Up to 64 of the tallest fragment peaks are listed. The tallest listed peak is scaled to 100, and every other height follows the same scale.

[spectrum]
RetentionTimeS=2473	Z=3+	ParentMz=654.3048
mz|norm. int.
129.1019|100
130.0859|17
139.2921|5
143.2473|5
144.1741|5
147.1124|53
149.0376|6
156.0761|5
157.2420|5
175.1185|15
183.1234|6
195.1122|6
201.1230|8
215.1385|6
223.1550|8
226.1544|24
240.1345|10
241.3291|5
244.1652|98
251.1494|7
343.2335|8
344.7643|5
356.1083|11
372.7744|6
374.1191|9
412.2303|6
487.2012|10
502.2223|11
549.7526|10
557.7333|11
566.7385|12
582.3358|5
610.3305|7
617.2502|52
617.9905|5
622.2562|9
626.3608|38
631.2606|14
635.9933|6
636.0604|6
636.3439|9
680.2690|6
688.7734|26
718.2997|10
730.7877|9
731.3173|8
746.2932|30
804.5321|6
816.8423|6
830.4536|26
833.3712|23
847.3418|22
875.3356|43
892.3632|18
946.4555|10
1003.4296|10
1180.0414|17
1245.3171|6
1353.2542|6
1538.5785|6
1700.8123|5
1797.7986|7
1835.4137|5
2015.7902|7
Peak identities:
147.11 → y1 +K
244.17 → y2 +P
343.23 → y3 +V
502.22 → b4
617.25 → b5 +D
746.29 → b6 +E
875.34 → b7 +E
1003.43 → b8 +K
566.74 → b9^2 +E
631.26 → b10^2 +E
688.77 → b11^2 +D
129.10 → y1-H2O
130.09 → y1-NH3
226.15 → y2-H2O
557.73 → b9-H2O^2
622.26 → b10-H2O^2
718.30 → a6
847.34 → a7
356.11 → internal EED-H2O
374.12 → internal EED
487.20 → internal EEDI
Plausible peptides:
1. RSEEDEEKEEDIEVPK [99%]
Intensity explained: 61%; From protein: Endoribonuclease Dicer (DICER1, Q9UPY3); Residues: 1791-1806; Precursor neutral mass: 1959.893 Da

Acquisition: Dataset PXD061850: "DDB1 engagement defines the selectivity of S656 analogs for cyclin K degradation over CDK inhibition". The sample was prepared from Homo sapiens. Recorded for this sample: strain: OCI-AML5; material: cells. Protease: trypsin. Run on Q Exactive HF, fragmented with HCD.